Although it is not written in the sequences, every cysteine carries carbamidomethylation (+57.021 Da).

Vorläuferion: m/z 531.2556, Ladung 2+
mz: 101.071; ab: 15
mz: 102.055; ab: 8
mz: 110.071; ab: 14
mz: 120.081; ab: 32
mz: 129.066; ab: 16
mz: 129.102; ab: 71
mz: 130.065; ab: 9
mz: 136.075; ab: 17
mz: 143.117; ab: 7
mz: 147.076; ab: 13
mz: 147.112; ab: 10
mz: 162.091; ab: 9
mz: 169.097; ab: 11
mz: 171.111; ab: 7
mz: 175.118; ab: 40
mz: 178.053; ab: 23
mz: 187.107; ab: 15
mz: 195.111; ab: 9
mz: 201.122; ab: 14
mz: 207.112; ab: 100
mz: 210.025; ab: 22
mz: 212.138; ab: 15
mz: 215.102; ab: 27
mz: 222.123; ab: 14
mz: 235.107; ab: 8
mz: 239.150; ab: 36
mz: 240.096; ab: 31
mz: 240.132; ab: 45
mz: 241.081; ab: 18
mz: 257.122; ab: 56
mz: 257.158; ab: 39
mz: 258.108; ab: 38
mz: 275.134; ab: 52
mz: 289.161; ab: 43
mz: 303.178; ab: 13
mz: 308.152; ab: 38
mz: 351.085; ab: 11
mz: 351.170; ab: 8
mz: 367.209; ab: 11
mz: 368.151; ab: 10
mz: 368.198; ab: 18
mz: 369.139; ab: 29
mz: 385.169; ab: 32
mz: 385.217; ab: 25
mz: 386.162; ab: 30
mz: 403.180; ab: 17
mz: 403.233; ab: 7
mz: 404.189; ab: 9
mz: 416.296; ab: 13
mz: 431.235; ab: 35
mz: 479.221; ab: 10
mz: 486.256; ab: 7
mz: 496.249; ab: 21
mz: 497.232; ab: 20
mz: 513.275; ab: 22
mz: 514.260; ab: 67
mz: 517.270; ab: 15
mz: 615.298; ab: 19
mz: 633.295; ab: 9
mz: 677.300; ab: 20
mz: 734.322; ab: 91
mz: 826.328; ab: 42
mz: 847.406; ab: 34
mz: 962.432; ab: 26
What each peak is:
y_1 +R 175.118
y_2 +N 289.161
y_3 +D 404.189
y_4 +L 517.270
y_5 +C 677.300
y_6 +G 734.322
y_7 +I 847.406
y_8 +D 962.432
b_2 +VD 215.102
a_2 187.107
Putative peptide: VDIGCLDNR - near certain
Chemical formula: C42H72N14O16S
Backbone bonds with an ion: 8 of 8
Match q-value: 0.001
Observed mass: 1060.497 Da
Order not fixed by the main ion series: none

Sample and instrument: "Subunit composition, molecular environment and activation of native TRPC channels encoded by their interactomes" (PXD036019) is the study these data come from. Organisms in this study: Mus musculus and Rattus norvegicus. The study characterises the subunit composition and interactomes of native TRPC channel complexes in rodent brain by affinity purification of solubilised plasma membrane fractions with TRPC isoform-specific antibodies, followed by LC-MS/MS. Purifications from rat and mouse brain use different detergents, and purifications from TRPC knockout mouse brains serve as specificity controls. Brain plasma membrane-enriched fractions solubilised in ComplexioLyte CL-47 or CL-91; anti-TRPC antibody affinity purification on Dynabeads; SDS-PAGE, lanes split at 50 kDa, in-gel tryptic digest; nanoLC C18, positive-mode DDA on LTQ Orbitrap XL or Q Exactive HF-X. Peptides were generated by digestion with trypsin.